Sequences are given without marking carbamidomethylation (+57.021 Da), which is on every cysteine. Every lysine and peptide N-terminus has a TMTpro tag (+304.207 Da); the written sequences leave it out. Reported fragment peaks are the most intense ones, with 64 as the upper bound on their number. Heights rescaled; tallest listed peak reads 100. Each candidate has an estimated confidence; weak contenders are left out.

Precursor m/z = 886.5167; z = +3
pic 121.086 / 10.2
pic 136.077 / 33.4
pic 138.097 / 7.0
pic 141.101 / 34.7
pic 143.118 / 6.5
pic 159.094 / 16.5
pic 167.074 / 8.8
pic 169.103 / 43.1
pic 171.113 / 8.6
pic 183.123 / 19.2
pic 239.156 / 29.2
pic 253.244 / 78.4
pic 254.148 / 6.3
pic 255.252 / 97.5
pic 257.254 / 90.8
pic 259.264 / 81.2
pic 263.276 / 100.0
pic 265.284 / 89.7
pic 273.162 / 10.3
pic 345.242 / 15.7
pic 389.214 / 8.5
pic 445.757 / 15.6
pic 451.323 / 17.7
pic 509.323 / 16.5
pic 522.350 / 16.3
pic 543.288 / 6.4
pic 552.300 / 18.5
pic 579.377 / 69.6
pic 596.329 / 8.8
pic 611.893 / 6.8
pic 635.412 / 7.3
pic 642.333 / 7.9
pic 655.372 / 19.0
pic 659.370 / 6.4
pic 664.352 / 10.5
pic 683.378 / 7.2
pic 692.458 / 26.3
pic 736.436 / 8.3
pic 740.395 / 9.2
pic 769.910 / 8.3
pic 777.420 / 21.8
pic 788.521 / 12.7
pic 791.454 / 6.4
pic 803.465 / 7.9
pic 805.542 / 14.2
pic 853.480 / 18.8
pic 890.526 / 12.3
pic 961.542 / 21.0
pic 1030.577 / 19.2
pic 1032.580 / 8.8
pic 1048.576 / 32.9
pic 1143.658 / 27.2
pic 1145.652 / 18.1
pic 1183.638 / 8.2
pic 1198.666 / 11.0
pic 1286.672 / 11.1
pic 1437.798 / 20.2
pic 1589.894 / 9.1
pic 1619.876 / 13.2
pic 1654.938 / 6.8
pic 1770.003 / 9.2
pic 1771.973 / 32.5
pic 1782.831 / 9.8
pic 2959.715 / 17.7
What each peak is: [(451.32, "y1 +K"), (522.35, "y2 +A"), (579.38, "y3 +G"), (692.46, "y4 +L"), (805.54, "y5 +L"), (664.35, "b3 +QAC"), (777.42, "b4 +I"), (890.53, "b5 +L"), (961.54, "b6 +A"), (1048.58, "b7 +S"), (1437.80, "b10 +IFE"), (788.52, "y5-17"), (1030.58, "b7-18"), (1143.66, "b8-18"), (1619.88, "b12-18")]
Match: QACILASIFETVGSALLGAK (99%)
PTMs: only the fixed ones | Chemical formula: C107[13C]14H203N25[15N]4O34S | Monoisotopic mass: 2656.5119 Da | Bonds covered: 11 of 19 | Protein: Phosphate transporter (Slc20a1, Q9WTV2) | Position in protein: 65-84 | Organism: Cricetulus griseus | Neutral mass: 2656.528 Da | Residues whose order the peaks leave open: Q1-C3, I8-E10, T11-A15

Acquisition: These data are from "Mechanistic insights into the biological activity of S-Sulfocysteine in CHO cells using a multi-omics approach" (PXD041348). The material is from Cricetulus griseus. The sample: run type: fraction series; strain: CHO-K1 GS; material: cells; extract: tryptic peptides, high pH reversed-phase fraction; fraction: fraction 4. Proteins were proteolysed with trypsin. The instrument in this experiment was timsTOF Pro.